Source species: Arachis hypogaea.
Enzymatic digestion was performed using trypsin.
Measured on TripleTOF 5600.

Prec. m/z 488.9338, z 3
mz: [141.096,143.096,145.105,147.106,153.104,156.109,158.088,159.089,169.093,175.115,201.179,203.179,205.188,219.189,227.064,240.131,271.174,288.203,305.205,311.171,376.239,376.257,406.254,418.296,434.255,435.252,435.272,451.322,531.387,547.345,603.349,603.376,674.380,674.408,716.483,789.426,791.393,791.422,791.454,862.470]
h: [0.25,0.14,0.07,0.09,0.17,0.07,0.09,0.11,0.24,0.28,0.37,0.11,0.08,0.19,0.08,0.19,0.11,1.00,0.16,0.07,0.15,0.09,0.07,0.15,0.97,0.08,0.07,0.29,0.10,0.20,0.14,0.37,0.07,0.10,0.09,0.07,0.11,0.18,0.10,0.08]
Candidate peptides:
- (itraq8)-EIEDAISDLR (99%)
PTMs: an iTRAQ 8-plex tag on the N-terminus
Calculated mass: 1463.7774 Da
Matched intensity: 38%
Backbone bonds with an ion: 6 of 9
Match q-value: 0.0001
Neutral mass: 1463.780 Da
Order taken from the database: I6-D8, L9-R10
Fragment assignments:
* 271.17 = y2-NH3
* 288.20 = y2
* 406.25 = a1
* 434.26 = b1
* 547.35 = b2
* 603.35 = y5
* 674.38 = y6
* 789.43 = y7
* 791.42 = b4